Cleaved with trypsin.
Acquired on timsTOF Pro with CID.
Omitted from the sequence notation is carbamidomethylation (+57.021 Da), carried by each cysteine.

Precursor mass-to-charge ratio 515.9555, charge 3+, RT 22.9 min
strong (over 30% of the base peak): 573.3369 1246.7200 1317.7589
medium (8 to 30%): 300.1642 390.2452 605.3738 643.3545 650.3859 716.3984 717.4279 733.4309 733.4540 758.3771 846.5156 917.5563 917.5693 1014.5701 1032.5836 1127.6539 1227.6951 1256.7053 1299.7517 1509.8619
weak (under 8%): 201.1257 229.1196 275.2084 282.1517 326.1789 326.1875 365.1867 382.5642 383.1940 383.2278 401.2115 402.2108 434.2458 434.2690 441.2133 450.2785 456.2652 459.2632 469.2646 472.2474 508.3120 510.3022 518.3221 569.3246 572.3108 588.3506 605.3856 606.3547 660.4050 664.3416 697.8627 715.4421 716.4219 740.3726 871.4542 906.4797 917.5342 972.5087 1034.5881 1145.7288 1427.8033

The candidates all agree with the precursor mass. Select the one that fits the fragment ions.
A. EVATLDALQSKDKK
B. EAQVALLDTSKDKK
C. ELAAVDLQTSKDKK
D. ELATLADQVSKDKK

It's A: EVATLDALQSKDKK. The b and y ions that match come to 9 for A, 2 for B, 2 for C and 2 for D.

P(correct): 99%
Matched peaks:
201.1257 → a2
229.1196 → b2
275.2084 → y2
282.1517 → b3-H2O
300.1642 → b3
383.1940 → b4-H2O
390.2452 → y3
401.2115 → b4
450.2785 → y8-H2O^2
459.2632 → int(SKDK)
573.3369 → y10^2
588.3506 → y5-NH3
605.3738 → y5
650.3859 → y12-H2O^2
716.3984 → y6-NH3
733.4309 → y6
846.5156 → y7
917.5342 → y8
1014.5701 → y9-H2O
1032.5836 → y9
1127.6539 → y10-H2O
1246.7200 → y11
1299.7517 → y12-H2O
1317.7589 → y12